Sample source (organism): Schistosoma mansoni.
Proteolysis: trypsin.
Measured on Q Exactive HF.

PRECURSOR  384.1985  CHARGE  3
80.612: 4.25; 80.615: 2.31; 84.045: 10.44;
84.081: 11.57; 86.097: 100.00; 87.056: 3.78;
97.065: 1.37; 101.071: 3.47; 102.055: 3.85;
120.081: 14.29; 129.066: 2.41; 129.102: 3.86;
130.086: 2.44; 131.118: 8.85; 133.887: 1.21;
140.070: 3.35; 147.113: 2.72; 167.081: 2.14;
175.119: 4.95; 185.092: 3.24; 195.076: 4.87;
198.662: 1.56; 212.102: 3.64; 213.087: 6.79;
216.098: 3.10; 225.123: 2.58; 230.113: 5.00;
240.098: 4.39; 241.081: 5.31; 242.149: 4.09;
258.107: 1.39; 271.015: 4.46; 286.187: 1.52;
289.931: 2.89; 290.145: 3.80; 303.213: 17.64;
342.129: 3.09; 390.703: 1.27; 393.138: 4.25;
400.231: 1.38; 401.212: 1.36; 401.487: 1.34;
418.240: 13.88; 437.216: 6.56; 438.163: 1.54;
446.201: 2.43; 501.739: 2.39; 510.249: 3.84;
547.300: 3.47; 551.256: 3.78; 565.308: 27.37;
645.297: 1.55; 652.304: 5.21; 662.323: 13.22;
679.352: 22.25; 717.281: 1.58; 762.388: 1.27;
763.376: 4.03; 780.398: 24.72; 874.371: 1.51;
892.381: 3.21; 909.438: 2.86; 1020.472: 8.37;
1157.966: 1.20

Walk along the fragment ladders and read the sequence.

Neutral mass 1149.574 Da (precursor m/z 384.1985, 3+).

y series read C-terminus first; origin at water plus a proton (19.018):
y1 147.113: +128.095 = K
y2 303.213: +156.100 = R
y3 418.240: +115.027 = D
y4 565.308: +147.068 = F
y5 679.352: +114.044 = N
y6 780.398: +101.046 = T
y7 909.438: +129.040 = E
Remainder from the last y ion to MH+: 241.14 = a mass that would fit L/I + Q

From these steps alone: <gap 241.14>ETNFDRK.

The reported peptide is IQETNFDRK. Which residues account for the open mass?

The gap of 241.14 is IQ, calculated 241.143.
Calculated mass 1149.578 Da; observed 1149.574 Da.

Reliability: very strong
Peak labels:
86.097: imm(L/I)
565.308: y4
780.398: y6
679.352: y5
303.213: y2
120.081: imm(F)
418.240: y3
662.323: y5-NH3
84.081: imm(K-NH3)
84.045: imm(E-H2O)
1020.472: y8-NH3
230.113: internal QE-CO
240.098: internal QE-H2O
242.149: b2
763.376: y6-NH3
129.102: y1-H2O
102.055: imm(E)
510.249: y8-H2O²⁺
87.056: imm(N)
101.071: imm(Q)
547.300: y4-H2O
216.098: internal TN
909.438: y7
147.113: y1
225.123: b2-NH3
130.086: y1-NH3
286.187: y2-NH3
258.107: internal QE
400.231: y3-H2O
401.212: y3-NH3
762.388: y6-H2O
390.703: y6²⁺